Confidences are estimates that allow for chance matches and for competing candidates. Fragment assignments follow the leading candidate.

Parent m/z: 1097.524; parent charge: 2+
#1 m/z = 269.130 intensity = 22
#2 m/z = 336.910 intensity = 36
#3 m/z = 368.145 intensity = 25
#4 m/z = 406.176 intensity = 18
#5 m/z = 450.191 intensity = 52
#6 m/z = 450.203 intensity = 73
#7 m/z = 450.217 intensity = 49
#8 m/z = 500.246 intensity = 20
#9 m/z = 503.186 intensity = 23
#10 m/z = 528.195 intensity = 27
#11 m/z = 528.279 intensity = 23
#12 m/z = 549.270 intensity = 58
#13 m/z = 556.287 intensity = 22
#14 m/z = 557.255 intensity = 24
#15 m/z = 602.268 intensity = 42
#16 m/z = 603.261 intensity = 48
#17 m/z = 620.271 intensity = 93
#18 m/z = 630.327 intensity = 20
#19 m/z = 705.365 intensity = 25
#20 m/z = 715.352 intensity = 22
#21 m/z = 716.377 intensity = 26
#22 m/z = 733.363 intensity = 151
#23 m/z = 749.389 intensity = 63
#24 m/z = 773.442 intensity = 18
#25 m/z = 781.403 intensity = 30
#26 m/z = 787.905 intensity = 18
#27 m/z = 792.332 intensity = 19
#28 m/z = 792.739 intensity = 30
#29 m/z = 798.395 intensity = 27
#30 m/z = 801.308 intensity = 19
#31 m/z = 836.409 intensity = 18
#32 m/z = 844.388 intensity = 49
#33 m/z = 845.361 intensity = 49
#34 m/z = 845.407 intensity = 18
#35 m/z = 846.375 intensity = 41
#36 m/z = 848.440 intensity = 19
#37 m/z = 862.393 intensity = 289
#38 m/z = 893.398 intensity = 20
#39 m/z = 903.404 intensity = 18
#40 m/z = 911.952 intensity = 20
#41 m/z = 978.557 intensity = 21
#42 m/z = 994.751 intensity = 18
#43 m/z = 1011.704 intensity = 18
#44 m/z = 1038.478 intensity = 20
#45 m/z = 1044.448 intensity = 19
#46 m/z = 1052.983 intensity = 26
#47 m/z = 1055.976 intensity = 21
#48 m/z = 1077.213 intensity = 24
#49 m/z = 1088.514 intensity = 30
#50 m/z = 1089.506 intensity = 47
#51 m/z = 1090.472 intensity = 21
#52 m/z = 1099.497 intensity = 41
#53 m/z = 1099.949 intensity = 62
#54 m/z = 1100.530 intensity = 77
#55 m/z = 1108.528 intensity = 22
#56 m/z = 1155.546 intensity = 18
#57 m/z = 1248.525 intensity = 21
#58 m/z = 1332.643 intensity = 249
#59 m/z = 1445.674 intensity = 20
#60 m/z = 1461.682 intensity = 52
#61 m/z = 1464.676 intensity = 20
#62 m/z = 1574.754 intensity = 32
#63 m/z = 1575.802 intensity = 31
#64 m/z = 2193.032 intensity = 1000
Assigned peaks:
- 862.393: b8
- 1332.643: y12
- 733.363: b7
- 620.271: b6
- 450.203: y3
- 749.389: y6
- 549.270: y4
- 1461.682: y13
- 844.388: b8-H2O
- 845.361: b8-NH3
- 602.268: b6-H2O
- 1574.754: y14
- 1088.514: precursor-H2O(2+)
- 798.395: b8-CH4SO
- 705.365: a7
- 503.186: b5-H2O
- 715.352: b7-H2O
- 1445.674: b14
- 848.440: y7
- 787.905: y14(2+)
Best hit: M[Oxidation]TANSVLEPGNSEVSLVC[Propionamide]EK (highly likely)
Modifications: oxidation on M1 and propionamide on C18
Explained intensity: 39%
Bond coverage: 7 of 19
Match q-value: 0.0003
Organism: Homo sapiens
Measured neutral mass: 2193.033 Da
Order not fixed by the main ion series: M1-V6, P9-E13, S15-L16, C18-K20

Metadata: Source organism: Homo sapiens. Proteolysis: trypsin. Measurements were performed with timsTOF Pro as the instrument.